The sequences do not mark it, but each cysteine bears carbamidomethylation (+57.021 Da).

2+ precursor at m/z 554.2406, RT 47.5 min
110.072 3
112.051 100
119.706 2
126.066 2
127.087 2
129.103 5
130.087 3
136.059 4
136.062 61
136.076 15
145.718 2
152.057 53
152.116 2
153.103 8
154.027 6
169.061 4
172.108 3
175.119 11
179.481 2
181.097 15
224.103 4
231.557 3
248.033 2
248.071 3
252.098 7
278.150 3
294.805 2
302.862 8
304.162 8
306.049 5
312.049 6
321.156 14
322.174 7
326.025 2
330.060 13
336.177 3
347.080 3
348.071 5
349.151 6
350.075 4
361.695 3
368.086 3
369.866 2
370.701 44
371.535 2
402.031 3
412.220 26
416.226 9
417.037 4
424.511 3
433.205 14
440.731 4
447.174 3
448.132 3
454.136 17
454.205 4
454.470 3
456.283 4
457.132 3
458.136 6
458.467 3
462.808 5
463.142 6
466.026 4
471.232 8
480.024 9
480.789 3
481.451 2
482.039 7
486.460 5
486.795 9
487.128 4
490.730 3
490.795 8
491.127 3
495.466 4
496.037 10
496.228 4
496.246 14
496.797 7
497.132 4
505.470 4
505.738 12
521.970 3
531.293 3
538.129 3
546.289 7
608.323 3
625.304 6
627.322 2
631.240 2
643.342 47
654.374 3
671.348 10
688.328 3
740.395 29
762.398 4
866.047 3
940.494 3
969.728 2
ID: EGT[+79.9663]PPIEER
Match confidence: firm
Modifications: phosphorylation on T3
Chemical formula: C43H71N12O20P
Precursor mass error: +1.9 ppm
Bonds covered: 6 of 8
Protein: P antigen family member 4 (PAGE4, O60829)
Taxon: Homo sapiens
Order taken from the database: E1-T3
Annotation:
m/z 175.12: y1
m/z 304.16: y2
m/z 433.21: y3
m/z 546.29: y4
m/z 643.34: y5
m/z 322.17: y5^2+
m/z 740.40: y6
m/z 370.70: y6^2+
m/z 368.09: b3
m/z 361.70: y6-H2O^2+
m/z 412.22: y7-H3PO4^2+
m/z 440.73: y8-H3PO4^2+
m/z 169.06: b2-H2O
m/z 350.08: b3-H2O

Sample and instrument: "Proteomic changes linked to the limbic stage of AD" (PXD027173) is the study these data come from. Organism: Homo sapiens. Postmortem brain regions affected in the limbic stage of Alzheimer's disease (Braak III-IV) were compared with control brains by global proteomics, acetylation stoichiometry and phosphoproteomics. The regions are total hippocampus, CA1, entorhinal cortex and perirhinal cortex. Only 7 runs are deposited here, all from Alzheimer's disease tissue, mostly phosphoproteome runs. Proteolytic enzyme: trypsin. Mass spectrometer: Q Exactive HF. Fragmentation method: HCD.